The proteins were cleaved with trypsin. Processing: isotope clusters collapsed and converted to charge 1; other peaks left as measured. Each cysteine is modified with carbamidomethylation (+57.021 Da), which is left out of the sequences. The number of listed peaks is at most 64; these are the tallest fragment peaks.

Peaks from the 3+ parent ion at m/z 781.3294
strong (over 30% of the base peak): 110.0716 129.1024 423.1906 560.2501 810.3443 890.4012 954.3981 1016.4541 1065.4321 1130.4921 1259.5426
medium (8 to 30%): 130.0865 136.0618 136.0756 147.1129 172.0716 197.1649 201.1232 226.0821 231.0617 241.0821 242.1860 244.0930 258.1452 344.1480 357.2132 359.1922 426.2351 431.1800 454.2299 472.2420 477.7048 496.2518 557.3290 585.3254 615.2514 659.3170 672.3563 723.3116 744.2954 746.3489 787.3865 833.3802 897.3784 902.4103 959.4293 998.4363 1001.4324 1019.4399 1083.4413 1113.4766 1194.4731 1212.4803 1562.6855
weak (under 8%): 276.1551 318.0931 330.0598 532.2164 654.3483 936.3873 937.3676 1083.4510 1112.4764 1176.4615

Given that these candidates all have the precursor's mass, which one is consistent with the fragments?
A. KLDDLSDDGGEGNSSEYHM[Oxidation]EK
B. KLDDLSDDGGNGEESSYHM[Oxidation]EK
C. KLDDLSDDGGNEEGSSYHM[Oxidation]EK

Best fit: C
A count of matched b and y ions gives 15 for A, 18 for B and 22 for C.

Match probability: 0.99
What each peak is:
147.1129  y1
276.1551  y2
423.1906  y3
560.2501  y4
723.3116  y5
810.3443  y6
897.3784  y7
954.3981  y8
477.7048  y8++
1083.4413  y9
1212.4803  y10
242.1860  b2
357.2132  b3
472.2420  b4
585.3254  b5
672.3563  b6
787.3865  b7
902.4103  b8
959.4293  b9
1016.4541  b10
1130.4921  b11
1259.5426  b12
129.1024  y1-H2O
130.0865  y1-NH3
258.1452  y2-H2O
359.1922  y3-CH4SO
496.2518  y4-CH4SO
659.3170  y5-CH4SO
746.3489  y6-CH4SO
833.3802  y7-CH4SO
890.4012  y8-CH4SO
936.3873  y8-H2O
937.3676  y8-NH3
1019.4399  y9-CH4SO
1065.4321  y9-H2O
1194.4731  y10-H2O
454.2299  b4-H2O
654.3483  b6-H2O
998.4363  b10-H2O
1112.4764  b11-H2O
1113.4766  b11-NH3
557.3290  a5
172.0716  int(GN)
201.1232  int(LS)
226.0821  int(NE-H2O)
231.0617  int(DD)
244.0930  int(NE)
318.0931  int(SDD)
344.1480  int(LDD)
431.1800  int(DDLS)
110.0716  H immonium
136.0756  Y immonium